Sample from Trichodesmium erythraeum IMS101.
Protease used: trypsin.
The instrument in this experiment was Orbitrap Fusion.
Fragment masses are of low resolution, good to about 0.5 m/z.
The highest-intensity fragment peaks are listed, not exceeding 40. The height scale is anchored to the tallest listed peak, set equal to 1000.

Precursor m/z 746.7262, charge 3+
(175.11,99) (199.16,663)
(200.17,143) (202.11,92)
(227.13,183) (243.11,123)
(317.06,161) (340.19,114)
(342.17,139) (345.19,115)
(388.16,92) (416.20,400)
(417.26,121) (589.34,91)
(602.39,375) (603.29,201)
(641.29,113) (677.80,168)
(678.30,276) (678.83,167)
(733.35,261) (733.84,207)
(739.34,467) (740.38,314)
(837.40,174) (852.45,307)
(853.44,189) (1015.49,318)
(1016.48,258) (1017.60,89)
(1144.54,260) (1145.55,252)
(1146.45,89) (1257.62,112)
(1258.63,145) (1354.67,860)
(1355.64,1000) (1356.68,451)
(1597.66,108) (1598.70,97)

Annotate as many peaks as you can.
175.11 [y1 +R] | 345.19 [y3 +GI] | 416.20 [y4 +A] | 602.39 [y5 +W] | 739.34 [y6 +H] | 852.45 [y7 +L] | 1015.49 [y8 +Y] | 1144.54 [y9 +E] | 1257.62 [y10 +L] | 1354.67 [y11 +P] | 678.30 [y11^2] | 227.13 [b2 +LI] | 342.17 [b3 +D] | 199.16 [a2] | 733.35 [y12-NH3^2 or y12-H2O^2] | 417.26 [y4 M+1] | 853.44 [y7 M+1] | 1016.48 [y8 M+1]

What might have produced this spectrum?
LIDSNVNQPLEYLHWAGIR - 0.99